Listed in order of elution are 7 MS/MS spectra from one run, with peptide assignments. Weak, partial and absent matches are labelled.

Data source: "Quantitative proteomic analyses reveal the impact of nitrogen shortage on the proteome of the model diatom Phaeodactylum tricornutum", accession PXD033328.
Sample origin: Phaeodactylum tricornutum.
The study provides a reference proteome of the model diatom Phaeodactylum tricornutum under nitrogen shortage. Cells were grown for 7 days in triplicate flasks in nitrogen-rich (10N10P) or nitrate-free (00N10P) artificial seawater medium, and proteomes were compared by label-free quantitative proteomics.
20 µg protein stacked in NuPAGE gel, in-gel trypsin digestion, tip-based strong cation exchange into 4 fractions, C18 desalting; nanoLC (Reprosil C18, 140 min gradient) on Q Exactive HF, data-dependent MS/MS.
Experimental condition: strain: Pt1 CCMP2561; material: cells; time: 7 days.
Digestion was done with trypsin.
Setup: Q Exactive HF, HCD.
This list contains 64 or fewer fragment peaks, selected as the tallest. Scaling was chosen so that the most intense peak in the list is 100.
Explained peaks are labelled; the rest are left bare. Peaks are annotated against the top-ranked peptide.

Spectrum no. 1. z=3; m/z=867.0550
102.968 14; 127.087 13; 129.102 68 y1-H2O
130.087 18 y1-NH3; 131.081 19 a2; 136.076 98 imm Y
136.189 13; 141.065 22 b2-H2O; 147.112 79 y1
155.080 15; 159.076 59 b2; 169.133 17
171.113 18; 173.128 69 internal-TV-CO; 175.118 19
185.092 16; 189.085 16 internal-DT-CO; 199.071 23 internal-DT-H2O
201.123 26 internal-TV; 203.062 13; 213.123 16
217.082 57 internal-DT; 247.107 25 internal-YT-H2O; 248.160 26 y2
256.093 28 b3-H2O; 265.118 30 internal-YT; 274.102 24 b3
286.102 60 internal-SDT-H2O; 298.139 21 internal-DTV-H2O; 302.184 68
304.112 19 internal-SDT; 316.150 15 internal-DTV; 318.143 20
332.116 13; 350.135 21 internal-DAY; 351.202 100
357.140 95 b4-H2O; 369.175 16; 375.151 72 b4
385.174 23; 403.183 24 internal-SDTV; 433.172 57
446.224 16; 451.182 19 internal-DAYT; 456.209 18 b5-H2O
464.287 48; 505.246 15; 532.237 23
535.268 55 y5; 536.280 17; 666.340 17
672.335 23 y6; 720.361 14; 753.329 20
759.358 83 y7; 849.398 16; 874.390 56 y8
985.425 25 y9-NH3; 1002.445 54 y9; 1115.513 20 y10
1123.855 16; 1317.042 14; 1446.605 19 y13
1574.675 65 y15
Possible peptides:
- ASDTVDAYTVGASDEIQDSHSAETK with an M+2 precursor | 0.99
Theoretical neutral mass: 2596.1413 Da | Protein: 4a-hydroxytetrahydrobiopterin dehydratase (PHATRDRAFT_31544, B7FRM1)

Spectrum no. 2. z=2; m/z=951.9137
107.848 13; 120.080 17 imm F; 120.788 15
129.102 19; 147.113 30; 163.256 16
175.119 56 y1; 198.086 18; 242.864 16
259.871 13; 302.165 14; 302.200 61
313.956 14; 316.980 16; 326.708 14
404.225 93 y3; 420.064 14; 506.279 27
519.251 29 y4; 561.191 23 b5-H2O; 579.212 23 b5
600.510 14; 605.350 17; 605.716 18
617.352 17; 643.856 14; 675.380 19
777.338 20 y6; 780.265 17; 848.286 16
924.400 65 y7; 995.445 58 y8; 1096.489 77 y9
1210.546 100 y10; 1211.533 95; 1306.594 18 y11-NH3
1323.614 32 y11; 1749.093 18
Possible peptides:
- DTM(+15.99)NTLNTAFEEDTQR with an M+1 precursor | 0.99
Theoretical neutral mass: 1900.8109 Da | Protein: Uncharacterized protein (PHATRDRAFT_33928, B7FU92)

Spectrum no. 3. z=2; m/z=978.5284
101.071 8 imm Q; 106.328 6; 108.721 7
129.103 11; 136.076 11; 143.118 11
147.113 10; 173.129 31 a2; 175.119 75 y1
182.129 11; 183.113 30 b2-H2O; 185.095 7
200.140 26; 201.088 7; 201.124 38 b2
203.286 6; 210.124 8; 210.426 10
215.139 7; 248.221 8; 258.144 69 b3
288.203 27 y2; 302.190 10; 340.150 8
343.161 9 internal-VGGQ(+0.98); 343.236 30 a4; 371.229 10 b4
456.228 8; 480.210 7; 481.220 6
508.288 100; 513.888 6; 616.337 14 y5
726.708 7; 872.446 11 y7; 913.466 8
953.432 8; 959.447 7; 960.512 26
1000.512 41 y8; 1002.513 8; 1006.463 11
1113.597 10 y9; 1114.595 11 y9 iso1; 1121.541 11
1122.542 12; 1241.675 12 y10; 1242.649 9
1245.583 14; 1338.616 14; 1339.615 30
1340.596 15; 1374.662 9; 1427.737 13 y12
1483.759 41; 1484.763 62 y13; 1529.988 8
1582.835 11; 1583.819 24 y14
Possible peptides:
- TVGIVGGQ(+0.98)QIQQQAQELR with an M+2 precursor | 0.45
- TVGIVGGQQ(+0.98)IQQQAQELR with an M+2 precursor | 0.25
- TVGIVGGQQIQQQAQELR with an M+3 precursor | 0.20
Protein: RNA helicase (PTTT1_LOCUS9386, A0A8J9S1R7)

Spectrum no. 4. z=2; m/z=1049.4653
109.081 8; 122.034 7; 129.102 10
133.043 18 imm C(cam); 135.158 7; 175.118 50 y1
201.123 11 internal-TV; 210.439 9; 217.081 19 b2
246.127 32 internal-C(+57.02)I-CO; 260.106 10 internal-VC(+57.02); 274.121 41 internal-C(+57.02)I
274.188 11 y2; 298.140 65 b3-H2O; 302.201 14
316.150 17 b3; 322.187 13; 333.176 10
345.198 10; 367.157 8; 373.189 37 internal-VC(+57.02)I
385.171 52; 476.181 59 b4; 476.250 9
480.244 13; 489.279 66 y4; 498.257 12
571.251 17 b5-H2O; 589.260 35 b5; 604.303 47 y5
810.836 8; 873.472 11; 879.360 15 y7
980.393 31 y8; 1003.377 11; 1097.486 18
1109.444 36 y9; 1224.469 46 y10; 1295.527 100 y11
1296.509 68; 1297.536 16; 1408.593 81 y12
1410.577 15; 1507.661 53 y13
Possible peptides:
- DTVC(+57.02)IVLADETC(+57.02)DDTNVR with an M+2 precursor | 0.99
Theoretical neutral mass: 2094.9198 Da | Protein: Cell division cycle protein 48 (hCdc48, B5Y3R0)

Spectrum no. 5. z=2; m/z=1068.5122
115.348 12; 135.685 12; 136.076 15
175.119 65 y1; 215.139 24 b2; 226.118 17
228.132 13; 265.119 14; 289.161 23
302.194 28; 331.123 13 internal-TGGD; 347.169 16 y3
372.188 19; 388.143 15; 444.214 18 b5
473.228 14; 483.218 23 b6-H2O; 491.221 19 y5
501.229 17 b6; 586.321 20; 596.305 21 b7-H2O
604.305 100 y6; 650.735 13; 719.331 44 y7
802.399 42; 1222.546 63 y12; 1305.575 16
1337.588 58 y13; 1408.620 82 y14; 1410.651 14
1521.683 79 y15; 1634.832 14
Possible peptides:
- LTGGDGILADSSTLDDLGSGDR with an M+1 precursor | 0.99
Theoretical neutral mass: 2134.0026 Da | Protein: DUF1995 domain-containing protein (PTTT1_LOCUS42469, A0A8J9TCQ9)

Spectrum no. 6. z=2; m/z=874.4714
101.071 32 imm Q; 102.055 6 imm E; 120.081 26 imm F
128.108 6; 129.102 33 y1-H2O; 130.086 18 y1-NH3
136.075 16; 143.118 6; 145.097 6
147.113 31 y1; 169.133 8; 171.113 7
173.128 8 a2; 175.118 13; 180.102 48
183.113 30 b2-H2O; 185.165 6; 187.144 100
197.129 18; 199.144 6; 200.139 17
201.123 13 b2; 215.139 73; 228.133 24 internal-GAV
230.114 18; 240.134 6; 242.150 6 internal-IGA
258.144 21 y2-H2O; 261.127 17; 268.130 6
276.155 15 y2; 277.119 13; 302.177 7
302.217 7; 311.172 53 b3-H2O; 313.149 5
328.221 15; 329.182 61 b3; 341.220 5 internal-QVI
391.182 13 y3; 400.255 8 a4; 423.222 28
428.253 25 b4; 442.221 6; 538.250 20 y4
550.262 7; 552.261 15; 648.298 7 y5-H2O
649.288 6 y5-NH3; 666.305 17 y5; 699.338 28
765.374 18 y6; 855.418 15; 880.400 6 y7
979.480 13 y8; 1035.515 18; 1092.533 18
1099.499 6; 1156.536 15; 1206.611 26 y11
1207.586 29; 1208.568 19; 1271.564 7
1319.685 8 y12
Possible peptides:
- VTQVIGAVVDVQFDEK with an M+1 precursor | 0.99
Theoretical neutral mass: 1745.9200 Da | Protein: ATP synthase subunit beta (atpB, B7FS46)

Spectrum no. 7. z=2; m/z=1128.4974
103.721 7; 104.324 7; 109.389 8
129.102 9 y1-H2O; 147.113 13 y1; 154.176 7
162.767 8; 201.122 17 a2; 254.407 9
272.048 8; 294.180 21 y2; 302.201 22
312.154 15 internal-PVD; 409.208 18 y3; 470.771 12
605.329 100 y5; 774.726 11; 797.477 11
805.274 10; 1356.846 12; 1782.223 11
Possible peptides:
- DLDGDEDDGFDETLIPVDFK with an M+1 precursor | 0.60
- other | 0.40